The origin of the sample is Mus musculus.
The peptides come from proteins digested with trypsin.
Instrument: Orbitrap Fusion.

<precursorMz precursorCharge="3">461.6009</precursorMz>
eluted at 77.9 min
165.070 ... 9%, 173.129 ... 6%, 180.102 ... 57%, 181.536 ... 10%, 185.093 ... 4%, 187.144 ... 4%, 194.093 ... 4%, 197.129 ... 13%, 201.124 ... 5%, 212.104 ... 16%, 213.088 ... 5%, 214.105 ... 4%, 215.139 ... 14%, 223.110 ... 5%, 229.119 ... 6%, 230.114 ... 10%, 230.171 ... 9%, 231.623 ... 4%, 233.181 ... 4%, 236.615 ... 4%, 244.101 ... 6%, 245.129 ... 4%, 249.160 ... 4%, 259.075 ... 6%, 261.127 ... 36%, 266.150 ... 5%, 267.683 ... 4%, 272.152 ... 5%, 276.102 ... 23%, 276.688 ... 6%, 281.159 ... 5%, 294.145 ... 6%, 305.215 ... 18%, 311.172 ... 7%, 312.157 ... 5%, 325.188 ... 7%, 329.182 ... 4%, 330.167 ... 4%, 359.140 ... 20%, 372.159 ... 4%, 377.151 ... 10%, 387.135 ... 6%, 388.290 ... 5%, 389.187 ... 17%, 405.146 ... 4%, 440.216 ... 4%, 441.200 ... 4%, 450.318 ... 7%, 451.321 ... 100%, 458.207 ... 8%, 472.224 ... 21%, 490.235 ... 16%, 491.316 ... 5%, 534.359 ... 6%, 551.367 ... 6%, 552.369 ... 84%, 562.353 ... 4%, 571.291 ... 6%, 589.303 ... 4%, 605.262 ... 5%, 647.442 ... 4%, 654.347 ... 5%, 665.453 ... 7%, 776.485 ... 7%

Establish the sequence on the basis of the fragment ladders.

Precursor (3+) at m/z 461.6009: neutral mass 1381.781 Da.

The y series is read from the C-terminus and starts from water plus a proton (19.018):
y1 451.321: +432.303 = K(+304.21)
y2 552.369: +101.048 = T
y3 665.453: +113.084 = L/I
From: last y ion; to: whole peptide (MH+); difference: 717.34 = a gap (residues unknown)

b series read N-terminus first; origin at a proton (1.007):
b2 261.127: +260.120 = perhaps L/I + M(+15.99), or P + Y (order unknown)
b3 389.187: +128.060 = Q
b4 490.235: +101.048 = T
b5 589.303: +99.068 = V

Between the cleavages of b 589.303 and y 665.453, by the precursor mass: 129.04 = E

So far the sequence reads [260.120]QTVELTK[+304.2071], with masses in place of the unread parts. L stands for leucine or isoleucine, which have the same mass.

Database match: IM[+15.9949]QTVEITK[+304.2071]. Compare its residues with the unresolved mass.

IM[+15.9949] accounts for the 260.120 gap (calc. 260.119).
Peptide mass: 1381.781 Da (calculated).

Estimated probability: 0.99
What each peak is: y1 = 451.321 | y2 = 552.369 | y2++ = 276.688 | y3 = 665.453 | b2 = 261.127 | b3 = 389.187 | b4 = 490.235 | b5 = 589.303 | y2-H2O = 534.359 | y2-H2O++ = 267.683 | y3-H2O = 647.442 | y4-H2O = 776.485 | b2-CH4SO = 197.129 | b3-CH4SO = 325.188 | b3-NH3 = 372.159 | b4-H2O = 472.224 | b5-H2O = 571.291 | b6-CH4SO = 654.347 | TV-CO internal = 173.129 | IT-CO internal = 187.144 | TV internal = 201.124 | QT-H2O internal = 212.104 | IT internal = 215.139 | VE internal = 229.119 | QT internal = 230.114 | M[+15.9949]Q internal = 276.102 | QTV-H2O internal = 311.172 | TVE-H2O internal = 312.157 | QTV internal = 329.182 | TVE internal = 330.167 | M[+15.9949]QT-H2O internal = 359.140 | M[+15.9949]QT internal = 377.151 | intact tag = 305.215